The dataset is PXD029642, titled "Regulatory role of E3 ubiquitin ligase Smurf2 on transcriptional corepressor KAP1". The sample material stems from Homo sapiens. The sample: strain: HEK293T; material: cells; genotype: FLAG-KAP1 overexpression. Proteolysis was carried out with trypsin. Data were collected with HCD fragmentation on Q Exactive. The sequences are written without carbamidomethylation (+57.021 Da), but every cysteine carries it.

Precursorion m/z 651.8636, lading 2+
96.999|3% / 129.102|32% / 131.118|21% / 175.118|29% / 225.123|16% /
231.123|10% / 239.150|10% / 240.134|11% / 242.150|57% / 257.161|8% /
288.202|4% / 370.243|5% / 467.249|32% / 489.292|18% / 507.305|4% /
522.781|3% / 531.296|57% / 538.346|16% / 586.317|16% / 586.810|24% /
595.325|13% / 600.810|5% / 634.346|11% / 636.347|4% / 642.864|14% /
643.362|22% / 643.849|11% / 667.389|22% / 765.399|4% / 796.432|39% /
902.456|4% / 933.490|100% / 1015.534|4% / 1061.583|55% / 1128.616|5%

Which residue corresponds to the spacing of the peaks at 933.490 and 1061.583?
The match is lysine (K): gap 128.093, residue mass 128.095.

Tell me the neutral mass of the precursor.
By the relation M = (m/z − 1.00728) × 2, M is 1301.713 Da.

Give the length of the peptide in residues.
It contains 10 residues.

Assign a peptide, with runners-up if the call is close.
IQKHQ[Deamidated]EHILR
Estimated confidence: 99%

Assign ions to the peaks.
{"933.49": "y7", "531.30": "y8^2", "242.15": "b2", "1061.58": "y8", "796.43": "y6", "467.25": "y7^2", "175.12": "y1", "586.81": "y9-NH3^2", "643.36": "prec-H2O^2+i", "667.39": "y5", "489.29": "b4-H2O", "225.12": "b2-NH3", "586.32": "y9-H2O^2", "538.35": "y4", "642.86": "prec-H2O^2", "595.33": "y9^2", "257.16": "internal QK", "370.24": "b3", "1128.62": "b9", "1015.53": "b8", "636.35": "b5", "288.20": "y2", "507.31": "b4", "902.46": "b7", "522.78": "y8-NH3^2"}